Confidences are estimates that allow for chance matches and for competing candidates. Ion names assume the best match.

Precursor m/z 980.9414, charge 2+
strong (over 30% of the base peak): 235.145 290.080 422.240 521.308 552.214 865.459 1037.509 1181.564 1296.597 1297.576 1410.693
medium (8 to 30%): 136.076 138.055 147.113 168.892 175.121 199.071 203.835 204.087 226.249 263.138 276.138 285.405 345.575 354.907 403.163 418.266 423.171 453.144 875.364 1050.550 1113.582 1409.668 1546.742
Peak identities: y12 1296.60; internal-C(cam)E 290.08; y11 1181.56; y3 422.24; b4 552.21; y7 865.46; y9 1037.51; a2 235.15; y4 521.31; Imm-Y 136.08; y13 1409.67; internal-YC(cam)E 453.14; b3 423.17; b2 263.14; internal-C(cam)EI 403.16; y1 147.11
Ranked matches: {"VYC(cam)EIDGSGN(deam)GWTVFQK": "near certain, 99%"}
Chemical formula: C87H125N21O29S; Precursor error: +0.5 ppm; Intensity explained: 69%; Protein match: Fibrinogen gamma chain (FGG, P02679); Location: 206-222; Taxon: Homo sapiens; Order not shown by the fragments: V1-Y2, G7-S8, G9-N10, G11-T13, F15-Q16

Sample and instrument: Source organism: Homo sapiens. Conditions of this sample: material: omental adipose tissue; method: label-free, Q Exactive. Fragmentation | HCD.